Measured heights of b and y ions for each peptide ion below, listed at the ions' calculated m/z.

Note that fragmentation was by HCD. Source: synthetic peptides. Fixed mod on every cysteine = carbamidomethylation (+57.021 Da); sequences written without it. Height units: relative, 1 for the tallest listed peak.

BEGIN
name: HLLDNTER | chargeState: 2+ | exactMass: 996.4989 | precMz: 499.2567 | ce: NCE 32
175.119;0.11 = y1
240.134;0.01 = b4^2
251.150;0.48 = b2
304.162;0.02 = y2
364.234;0.03 = b3
405.209;0.01 = y3
479.261;0.03 = b4
519.252;0.24 = y4
634.279;0.17 = y5
694.352;0.01 = b6
747.363;1.00 = y6
860.447;0.58 = y7
END

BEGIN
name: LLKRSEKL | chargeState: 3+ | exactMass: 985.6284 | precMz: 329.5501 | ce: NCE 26
132.102;0.08 = y1
227.175;0.03 = b2
260.197;0.04 = y2
364.227;0.02 = b6^2
380.737;0.59 = y6^2
428.274;0.12 = b7^2
437.279;1.00 = y7^2
632.373;0.06 = y5
727.446;0.03 = b6
760.468;0.12 = y6
END

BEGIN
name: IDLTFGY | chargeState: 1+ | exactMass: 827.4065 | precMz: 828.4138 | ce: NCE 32
182.081;0.27 = y1
229.118;1.00 = b2
239.103;0.43 = y2
342.202;0.62 = b3
386.171;0.39 = y3
443.250;0.52 = b4
487.219;0.14 = y4
590.318;0.08 = b5
647.340;0.06 = b6
END

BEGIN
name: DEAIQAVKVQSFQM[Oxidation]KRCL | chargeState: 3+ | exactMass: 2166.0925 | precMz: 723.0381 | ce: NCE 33
245.077;1.00 = b2
292.133;0.01 = y2
316.114;0.82 = b3
429.198;0.07 = b4
448.234;0.07 = y3
543.265;0.01 = y8^2
557.257;0.01 = b5
576.329;0.05 = y4
607.294;0.02 = y9^2
628.294;0.02 = b6
656.829;0.04 = y10^2
720.876;0.11 = y11^2
723.364;0.18 = y5
770.410;0.08 = y12^2
805.929;0.15 = y13^2
851.423;0.04 = y6
869.958;0.13 = y14^2
926.500;0.06 = y15^2
954.525;0.01 = b9
962.019;0.03 = y16^2
998.491;0.03 = y7
1085.523;0.05 = y8
1213.582;0.06 = y9
1312.650;0.02 = y10
END

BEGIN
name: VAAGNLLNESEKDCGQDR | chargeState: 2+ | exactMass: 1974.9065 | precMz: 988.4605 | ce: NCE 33
171.113;0.17 = b2
175.119;0.28 = y1
242.150;0.05 = b3
290.146;0.07 = y2
299.171;0.03 = b4
413.214;0.12 = b5
418.204;0.02 = y3
475.226;0.14 = y4
526.298;0.17 = b6
612.251;0.03 = y10^2
635.257;0.70 = y5
669.273;0.09 = y11^2
725.815;0.15 = y12^2
750.284;0.32 = y6
753.425;0.02 = b8
782.357;0.11 = y13^2
839.378;0.09 = y14^2
867.889;0.15 = y15^2
878.378;0.31 = y7
882.468;0.03 = b9
903.408;0.33 = y16^2
938.926;0.14 = y17^2
1007.421;0.18 = y8
1094.453;0.60 = y9
1223.496;0.39 = y10
1337.539;1.00 = y11
1341.664;0.06 = b13
1450.623;0.73 = y12
1563.707;0.17 = y13
1677.750;0.04 = y14
1734.771;0.06 = y15
1805.808;0.03 = y16
END

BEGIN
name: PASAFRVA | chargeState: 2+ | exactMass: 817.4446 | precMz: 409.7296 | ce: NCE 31
169.097;0.21 = b2
256.129;0.05 = b3
315.672;0.02 = b6^2
345.224;0.02 = y3
492.293;0.11 = y4
563.330;0.14 = y5
650.362;0.97 = y6
721.399;1.00 = y7
729.404;0.02 = b7
END

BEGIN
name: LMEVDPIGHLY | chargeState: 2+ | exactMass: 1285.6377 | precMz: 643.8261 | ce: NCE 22
182.081;0.08 = y1
245.132;0.60 = b2
295.165;0.04 = y2
350.195;0.04 = y6^2
374.174;0.53 = b3
407.708;0.02 = y7^2
432.224;0.04 = y3
473.243;0.21 = b4
489.246;0.18 = y4
496.747;0.03 = b9^2
521.764;0.10 = y9^2
553.289;0.10 = b10^2
587.284;0.20 = y10^2
588.270;0.33 = b5
602.330;0.03 = y5
685.323;0.01 = b6
699.382;0.73 = y6
798.407;0.07 = b7
814.409;0.69 = y7
913.478;0.47 = y8
992.487;0.04 = b9
1042.520;1.00 = y9
1105.571;0.04 = b10
1173.561;0.10 = y10
END

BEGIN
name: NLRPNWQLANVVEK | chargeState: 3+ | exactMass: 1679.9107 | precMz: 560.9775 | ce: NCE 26
147.113;0.05 = y1
228.134;0.09 = b2
276.155;0.06 = y2
330.190;0.02 = y6^2
375.224;0.11 = y3
384.235;0.20 = b3
386.732;0.06 = y7^2
391.209;0.19 = b6^2
455.238;0.28 = b7^2
474.292;0.06 = y4
511.780;0.16 = b8^2
547.299;0.04 = b9^2
588.335;0.21 = y5
595.331;0.39 = b5
604.320;0.01 = b10^2
649.349;0.06 = y11^2
653.854;0.01 = b11^2
659.372;0.79 = y6
727.399;0.33 = y12^2
767.910;0.03 = b13^2
772.456;1.00 = y7
781.410;0.28 = b6
783.941;0.06 = y13^2
900.515;0.13 = y8
909.469;0.30 = b7
1022.553;0.02 = b8
END

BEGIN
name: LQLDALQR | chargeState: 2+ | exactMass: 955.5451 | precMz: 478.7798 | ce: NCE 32
175.119;0.20 = y1
242.150;0.45 = b2
303.178;0.05 = y2
355.234;0.01 = b3
416.262;0.08 = y3
422.238;0.02 = y7^2
470.261;0.03 = b4
487.299;0.34 = y4
541.298;0.01 = b5
602.326;0.37 = y5
715.410;1.00 = y6
843.468;0.10 = y7
END

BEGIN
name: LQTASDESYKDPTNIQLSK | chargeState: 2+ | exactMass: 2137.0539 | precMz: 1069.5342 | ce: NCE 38
147.113;0.15 = y1
234.145;0.50 = y2
242.150;1.00 = b2
343.198;0.27 = b3
347.229;0.29 = y3
475.287;0.25 = y4
588.372;0.13 = y5
702.414;0.07 = y6
900.515;0.73 = y8
1015.542;0.26 = y9
1143.637;0.15 = y10
1238.554;0.13 = b11
END